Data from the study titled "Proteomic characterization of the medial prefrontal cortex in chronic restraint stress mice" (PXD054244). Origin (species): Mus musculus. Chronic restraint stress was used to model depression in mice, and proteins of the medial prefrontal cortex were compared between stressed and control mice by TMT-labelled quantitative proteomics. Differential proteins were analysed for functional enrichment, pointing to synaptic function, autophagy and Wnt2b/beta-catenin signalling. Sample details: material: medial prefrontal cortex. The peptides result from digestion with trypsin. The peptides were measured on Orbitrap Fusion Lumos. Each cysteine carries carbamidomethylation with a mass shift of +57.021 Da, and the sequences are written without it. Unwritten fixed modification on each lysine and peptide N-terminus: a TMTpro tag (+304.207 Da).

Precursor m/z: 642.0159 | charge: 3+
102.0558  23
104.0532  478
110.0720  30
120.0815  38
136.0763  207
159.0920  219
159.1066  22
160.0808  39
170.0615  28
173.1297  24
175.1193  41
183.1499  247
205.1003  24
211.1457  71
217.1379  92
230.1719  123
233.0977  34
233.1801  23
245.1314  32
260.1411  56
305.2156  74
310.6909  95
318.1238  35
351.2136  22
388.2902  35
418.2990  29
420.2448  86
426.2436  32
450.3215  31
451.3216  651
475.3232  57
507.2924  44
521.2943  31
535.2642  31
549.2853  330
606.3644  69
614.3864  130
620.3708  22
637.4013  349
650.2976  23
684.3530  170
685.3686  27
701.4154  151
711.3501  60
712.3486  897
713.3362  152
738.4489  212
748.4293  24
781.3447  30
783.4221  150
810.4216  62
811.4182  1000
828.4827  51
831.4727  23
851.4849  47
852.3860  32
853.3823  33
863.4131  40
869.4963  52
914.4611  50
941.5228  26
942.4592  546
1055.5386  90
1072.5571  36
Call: DEYVMLMTWK (firm, 99%)
Elemental formula: C76[13C]14H140N14[15N]4O23S2; Calculated mass: 1923.0131 Da; Protein: Adhesion G protein-coupled receptor B2 (Adgrb2, Q8CGM1); Protein positions: 527-536
Ion assignments:
102.0558  23 "imm. E"
104.0532  478 "imm. M"
110.0720  30 "unassigned"
120.0815  38 "unassigned"
136.0763  207 "imm. Y"
159.0920  219 "imm. W"
159.1066  22 "unassigned"
160.0808  39 "unassigned"
170.0615  28 "unassigned"
173.1297  24 "unassigned"
175.1193  41 "unassigned"
183.1499  247 "unassigned"
205.1003  24 "internal MT-CO"
211.1457  71 "unassigned"
217.1379  92 "internal ML-CO"
230.1719  123 "unassigned"
233.0977  34 "internal MT"
233.1801  23 "unassigned"
245.1314  32 "internal ML"
260.1411  56 "unassigned"
305.2156  74 "intact tag"
310.6909  95 "y2-NH3²⁺"
318.1238  35 "unassigned"
351.2136  22 "unassigned"
388.2902  35 "unassigned"
418.2990  29 "unassigned"
420.2448  86 "b1"
426.2436  32 "y4-H2O²⁺"
450.3215  31 "unassigned"
451.3216  651 "y1"
475.3232  57 "unassigned"
507.2924  44 "unassigned"
521.2943  31 "a2"
535.2642  31 "unassigned"
549.2853  330 "b2"
606.3644  69 "unassigned"
614.3864  130 "unassigned"
620.3708  22 "y2-NH3"
637.4013  349 "y2"
650.2976  23 "unassigned"
684.3530  170 "a3"
685.3686  27 "unassigned"
701.4154  151 "unassigned"
711.3501  60 "unassigned"
712.3486  897 "b3"
713.3362  152 "unassigned"
738.4489  212 "y3"
748.4293  24 "unassigned"
781.3447  30 "unassigned"
783.4221  150 "a4"
810.4216  62 "unassigned"
811.4182  1000 "b4"
828.4827  51 "unassigned"
831.4727  23 "unassigned"
851.4849  47 "y4-H2O"
852.3860  32 "unassigned"
853.3823  33 "unassigned"
863.4131  40 "unassigned"
869.4963  52 "y4"
914.4611  50 "a5"
941.5228  26 "unassigned"
942.4592  546 "b5"
1055.5386  90 "b6"
1072.5571  36 "unassigned"